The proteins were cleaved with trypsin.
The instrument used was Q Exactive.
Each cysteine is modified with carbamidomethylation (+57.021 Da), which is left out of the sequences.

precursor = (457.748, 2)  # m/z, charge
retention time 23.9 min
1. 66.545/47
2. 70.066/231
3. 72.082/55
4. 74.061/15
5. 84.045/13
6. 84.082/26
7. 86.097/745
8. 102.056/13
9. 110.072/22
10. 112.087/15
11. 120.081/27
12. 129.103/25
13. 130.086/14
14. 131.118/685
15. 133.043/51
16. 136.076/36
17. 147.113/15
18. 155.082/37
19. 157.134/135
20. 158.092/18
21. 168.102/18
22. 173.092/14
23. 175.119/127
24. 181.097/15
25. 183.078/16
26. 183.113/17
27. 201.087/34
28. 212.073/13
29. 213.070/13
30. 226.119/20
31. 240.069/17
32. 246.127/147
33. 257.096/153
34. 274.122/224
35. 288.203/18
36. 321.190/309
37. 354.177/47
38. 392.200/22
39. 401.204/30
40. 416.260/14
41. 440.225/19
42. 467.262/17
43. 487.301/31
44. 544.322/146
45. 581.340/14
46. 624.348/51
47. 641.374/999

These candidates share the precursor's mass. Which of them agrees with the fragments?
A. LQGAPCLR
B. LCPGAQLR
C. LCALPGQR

B, which is LCPGAQLR.

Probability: 0.99
Peak annotations: imm. P at 70.07, imm. Q-NH3 at 84.05, imm. L/I at 86.10, imm. R-NH3 at 112.09, imm. C(cam) at 133.04, int PG at 155.08, y1-NH3 at 158.09, y1 at 175.12, int PGA at 226.12, a2 at 246.13, b2 at 274.12, y2 at 288.20, y6++ at 321.19, int PGAQ at 354.18, y7++ at 401.20, y3 at 416.26, int PGAQL at 467.26, y4 at 487.30, y5 at 544.32, y6-NH3 at 624.35, y6 at 641.37